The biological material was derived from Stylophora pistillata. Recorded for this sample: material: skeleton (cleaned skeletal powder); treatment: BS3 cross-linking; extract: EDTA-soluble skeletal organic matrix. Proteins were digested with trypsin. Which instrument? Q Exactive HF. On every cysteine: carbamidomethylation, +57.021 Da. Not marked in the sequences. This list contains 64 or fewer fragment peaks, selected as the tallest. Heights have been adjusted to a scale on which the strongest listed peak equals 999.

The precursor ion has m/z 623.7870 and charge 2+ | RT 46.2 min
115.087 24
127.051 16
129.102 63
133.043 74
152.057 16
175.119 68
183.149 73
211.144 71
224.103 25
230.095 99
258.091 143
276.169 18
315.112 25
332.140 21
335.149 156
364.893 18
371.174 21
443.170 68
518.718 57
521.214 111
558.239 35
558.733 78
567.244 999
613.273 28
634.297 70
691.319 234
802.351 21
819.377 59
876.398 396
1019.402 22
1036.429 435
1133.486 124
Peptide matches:
1. IPCGQGLGECR, 0.99
Modified residues: only the fixed ones
Elemental formula: C49H83N17O17S2
Precursor mass error: +0.0 ppm
Intensity explained: 95%
Bond coverage: 9 of 10
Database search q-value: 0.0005
Peak annotations:
133.043: Imm-C(cam)
175.119: y1
183.149: a2
211.144: b2
230.095: int PC-CO
258.091: int PC
315.112: int PCG
335.149: y2
371.174: b3
443.170: int PCGQ
518.718: y9++
521.214: y4
558.239: y10-H2O++
558.733: y10-NH3++
567.244: y10++
613.273: b6
634.297: y5
691.319: y6
802.351: y7-NH3
819.377: y7
876.398: y8
1019.402: y9-NH3
1036.429: y9
1133.486: y10